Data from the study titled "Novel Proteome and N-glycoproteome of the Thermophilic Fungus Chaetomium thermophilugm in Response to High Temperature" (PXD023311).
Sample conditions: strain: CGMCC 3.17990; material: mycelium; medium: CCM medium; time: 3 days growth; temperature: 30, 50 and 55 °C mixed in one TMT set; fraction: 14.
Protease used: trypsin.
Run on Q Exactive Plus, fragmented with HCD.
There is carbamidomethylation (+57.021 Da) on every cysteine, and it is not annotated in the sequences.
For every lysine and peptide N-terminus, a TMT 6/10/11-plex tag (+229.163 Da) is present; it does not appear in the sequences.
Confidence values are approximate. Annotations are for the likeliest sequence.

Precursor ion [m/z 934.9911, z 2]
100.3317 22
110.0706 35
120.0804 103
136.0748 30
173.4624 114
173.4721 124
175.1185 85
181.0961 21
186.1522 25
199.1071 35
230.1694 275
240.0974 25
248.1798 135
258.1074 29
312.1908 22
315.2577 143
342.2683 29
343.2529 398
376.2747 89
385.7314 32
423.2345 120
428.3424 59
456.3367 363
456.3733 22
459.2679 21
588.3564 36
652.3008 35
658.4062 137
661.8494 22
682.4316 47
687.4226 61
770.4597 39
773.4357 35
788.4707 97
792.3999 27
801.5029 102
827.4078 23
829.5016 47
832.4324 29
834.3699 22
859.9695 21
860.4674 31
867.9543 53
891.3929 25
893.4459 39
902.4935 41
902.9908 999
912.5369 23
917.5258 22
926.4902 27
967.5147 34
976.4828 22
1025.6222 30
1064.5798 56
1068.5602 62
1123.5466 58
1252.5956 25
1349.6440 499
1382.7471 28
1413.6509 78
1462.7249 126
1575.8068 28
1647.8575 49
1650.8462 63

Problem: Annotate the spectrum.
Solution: 175.1185 -> y1 +R; 423.2345 -> y3 +FT; 652.3008 -> y6 +GGD; 893.4459 -> y8 +LQ; 1413.6509 -> y12; 343.2529 -> b1 +I; 456.3367 -> b2 +I; 682.4316 -> b4 +PE; 829.5016 -> b5 +F; 976.4828 -> y9-CH4SO; 1123.5466 -> y10-CH4SO; 1252.5956 -> y11-CH4SO; 1349.6440 -> y12-CH4SO; 1462.7249 -> y13-CH4SO; 912.5369 -> b6-CH4SO; 1025.6222 -> b7-CH4SO; 1382.7471 -> b11-CH4SO; 1575.8068 -> b12-H2O; 315.2577 -> a1; 428.3424 -> a2; 801.5029 -> a5; 902.9908 -> parent-CH4SO++; 120.0804 -> imm. F; 230.1694 -> intact tag

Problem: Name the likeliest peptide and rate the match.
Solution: IIPEFM[Oxidation]LQGGDFTR
Posterior probability: 0.99